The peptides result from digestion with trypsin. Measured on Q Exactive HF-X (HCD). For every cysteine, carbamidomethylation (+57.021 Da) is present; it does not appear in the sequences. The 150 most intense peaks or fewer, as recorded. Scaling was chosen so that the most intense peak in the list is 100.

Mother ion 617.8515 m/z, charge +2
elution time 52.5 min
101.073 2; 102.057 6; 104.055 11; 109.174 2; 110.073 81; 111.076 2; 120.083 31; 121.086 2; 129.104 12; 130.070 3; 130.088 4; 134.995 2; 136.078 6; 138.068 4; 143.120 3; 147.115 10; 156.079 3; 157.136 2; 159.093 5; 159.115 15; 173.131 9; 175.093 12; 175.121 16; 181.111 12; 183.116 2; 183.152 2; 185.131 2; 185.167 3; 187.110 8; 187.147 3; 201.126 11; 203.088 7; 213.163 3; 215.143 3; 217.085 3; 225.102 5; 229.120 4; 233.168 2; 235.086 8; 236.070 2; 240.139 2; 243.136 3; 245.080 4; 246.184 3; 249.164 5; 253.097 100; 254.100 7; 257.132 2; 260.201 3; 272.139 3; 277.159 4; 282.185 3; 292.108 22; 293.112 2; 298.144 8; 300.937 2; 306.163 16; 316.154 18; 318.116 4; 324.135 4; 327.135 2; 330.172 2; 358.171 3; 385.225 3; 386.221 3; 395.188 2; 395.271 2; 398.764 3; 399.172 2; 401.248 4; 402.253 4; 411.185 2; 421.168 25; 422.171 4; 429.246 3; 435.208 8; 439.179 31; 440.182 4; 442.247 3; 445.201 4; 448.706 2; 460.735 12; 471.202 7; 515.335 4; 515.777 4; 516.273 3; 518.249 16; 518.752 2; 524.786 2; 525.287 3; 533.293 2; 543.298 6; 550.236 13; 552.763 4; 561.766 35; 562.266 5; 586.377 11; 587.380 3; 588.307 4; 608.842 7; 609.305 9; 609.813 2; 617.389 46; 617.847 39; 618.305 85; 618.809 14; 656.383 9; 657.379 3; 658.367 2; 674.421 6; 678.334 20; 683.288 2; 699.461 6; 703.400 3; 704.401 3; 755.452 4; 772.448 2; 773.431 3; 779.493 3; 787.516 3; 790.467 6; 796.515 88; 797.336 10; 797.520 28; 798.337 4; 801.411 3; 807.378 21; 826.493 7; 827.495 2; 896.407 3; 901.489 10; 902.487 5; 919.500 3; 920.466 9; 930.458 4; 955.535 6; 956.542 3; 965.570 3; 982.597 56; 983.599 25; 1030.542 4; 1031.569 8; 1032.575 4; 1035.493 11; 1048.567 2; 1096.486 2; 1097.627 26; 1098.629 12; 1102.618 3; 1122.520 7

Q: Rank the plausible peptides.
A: HDWPIAILNR
Match probability: 90%

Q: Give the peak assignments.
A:
b2+: 253.097
y7+: 796.515
imm. H: 110.073
y8+: 982.597
precursor++: 617.847
b3+: 439.179
y7+ iso1: 797.520
y9+: 1097.627
b3-H2O+: 421.168
y8+ iso1: 983.599
b5-H2O++: 316.154
y1+: 175.121
y9+ iso1: 1098.629
y5+: 586.377
b2-H2O+: 235.086
precursor-H2O++: 608.842
b2+ iso1: 254.100
y6+: 699.461
imm. W: 159.093
a2+: 225.102
y3+: 402.253
b3+ iso1: 440.182
y4+: 515.335
b3-H2O+ iso1: 422.171
y7-NH3+: 779.493
y8-NH3+: 965.570
int. PIA: 282.185
y3-NH3+: 385.225
y7++: 398.764
y2-NH3+: 272.139
a3+: 411.185
imm. H iso1: 111.076
int. IA-CO: 157.136
int. IA: 185.131
int. DWP: 399.172
int. PIAI: 395.271
Another precursor seems to contribute: MADELSELVVK, 2+, precursor 617.33. Ions: y1+ 147.115, b2+ 203.088, y2+ 246.184, b3+ 318.116, y5+ 587.380, y6+ 674.421, y10+ 1102.618